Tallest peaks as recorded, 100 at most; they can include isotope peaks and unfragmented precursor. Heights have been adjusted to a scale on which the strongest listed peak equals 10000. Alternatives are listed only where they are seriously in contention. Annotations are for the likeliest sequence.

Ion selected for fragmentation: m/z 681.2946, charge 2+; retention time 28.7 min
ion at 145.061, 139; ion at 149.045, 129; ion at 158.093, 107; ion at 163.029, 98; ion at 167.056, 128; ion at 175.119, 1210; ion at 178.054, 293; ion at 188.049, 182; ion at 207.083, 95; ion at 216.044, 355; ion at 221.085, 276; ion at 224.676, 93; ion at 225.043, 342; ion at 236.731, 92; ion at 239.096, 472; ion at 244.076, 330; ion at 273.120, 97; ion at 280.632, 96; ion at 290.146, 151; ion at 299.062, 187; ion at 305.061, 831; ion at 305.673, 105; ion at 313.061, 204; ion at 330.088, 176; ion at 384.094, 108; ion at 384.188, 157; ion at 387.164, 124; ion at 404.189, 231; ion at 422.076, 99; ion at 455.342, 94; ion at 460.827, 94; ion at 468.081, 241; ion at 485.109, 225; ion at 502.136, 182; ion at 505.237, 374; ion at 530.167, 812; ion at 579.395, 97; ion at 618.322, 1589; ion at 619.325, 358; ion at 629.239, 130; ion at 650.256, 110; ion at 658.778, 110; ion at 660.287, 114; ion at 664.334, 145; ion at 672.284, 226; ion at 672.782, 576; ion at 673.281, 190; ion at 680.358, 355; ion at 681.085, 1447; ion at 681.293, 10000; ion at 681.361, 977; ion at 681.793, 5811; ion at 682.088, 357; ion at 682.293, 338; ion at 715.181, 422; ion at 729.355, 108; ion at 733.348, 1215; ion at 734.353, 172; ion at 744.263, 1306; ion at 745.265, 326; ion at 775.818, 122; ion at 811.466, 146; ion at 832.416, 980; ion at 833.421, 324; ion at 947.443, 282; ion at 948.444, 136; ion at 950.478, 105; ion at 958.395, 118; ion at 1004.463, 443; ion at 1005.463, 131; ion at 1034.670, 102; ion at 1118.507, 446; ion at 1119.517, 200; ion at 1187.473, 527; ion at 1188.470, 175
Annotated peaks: no ion series assigned
Peptide: no reliable match

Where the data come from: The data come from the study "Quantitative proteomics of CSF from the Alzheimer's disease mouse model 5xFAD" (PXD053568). The sample originates from Mus musculus. The study tests how amyloid pathology in the 5xFAD Alzheimer's disease mouse model changes the cerebrospinal fluid proteome, using an improved CSF collection method. CSF from 7-month-old 5xFAD mice and wild-type littermates (n = 5 each) was analysed by label-free LC-MS/MS with both data-dependent and data-independent acquisition. The sample: material: cerebrospinal fluid. Enzymatic digestion was performed using trypsin. Instrument: Q Exactive HF; fragmentation: HCD.